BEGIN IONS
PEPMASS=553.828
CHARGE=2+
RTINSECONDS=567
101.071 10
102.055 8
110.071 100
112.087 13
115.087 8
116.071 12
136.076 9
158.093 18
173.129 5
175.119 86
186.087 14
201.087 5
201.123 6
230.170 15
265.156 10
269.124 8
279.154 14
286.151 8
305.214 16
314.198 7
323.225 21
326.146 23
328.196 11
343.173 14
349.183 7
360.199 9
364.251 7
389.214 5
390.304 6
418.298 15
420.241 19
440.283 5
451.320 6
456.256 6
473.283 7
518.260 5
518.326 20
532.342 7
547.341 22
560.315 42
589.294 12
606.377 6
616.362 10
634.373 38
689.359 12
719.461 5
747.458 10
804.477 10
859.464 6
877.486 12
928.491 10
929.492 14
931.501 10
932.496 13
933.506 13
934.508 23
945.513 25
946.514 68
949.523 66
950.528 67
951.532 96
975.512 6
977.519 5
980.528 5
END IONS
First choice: [+304.2071]-LESIGQR 99%
Elemental formula: C41[13C]7H84N12[15N]2O15; Cleavages seen: 6 of 6; From protein: Phosphatidylinositol 3,4,5-trisphosphate-dependent Rac exchanger 1 protein (Prex1, Q69ZK0); Location: 917-923; Species: Mus musculus; Measured neutral mass: 1105.641 Da
Annotation: 101.07 [imm(Q)], 102.06 [imm(E)], 112.09 [imm(R-NH3)], 158.09 [y1-NH3], 175.12 [y1], 286.15 [y2-NH3], 305.21 [tag ion], 343.17 [y3-NH3], 360.20 [y3], 390.30 [a1], 418.30 [b1], 456.26 [y4-NH3], 473.28 [y4], 547.34 [b2], 560.32 [y5], 606.38 [a3], 616.36 [b3-H2O], 634.37 [b3], 689.36 [y6], 719.46 [a4], 747.46 [b4], 804.48 [b5]

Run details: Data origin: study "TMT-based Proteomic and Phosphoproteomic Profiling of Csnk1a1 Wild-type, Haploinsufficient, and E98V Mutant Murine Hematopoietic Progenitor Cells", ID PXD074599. The sample comes from Mus musculus. Sample conditions: material: hematopoietic progenitor cells; extract: total proteome; mixed genotypes: Csnk1a1 wild type, heterozygous floxed, haploinsufficient, E98V mutant; fraction: 28. Digestion enzyme: trypsin. Note that the data were acquired on Orbitrap Exploris 480 with HCD fragmentation.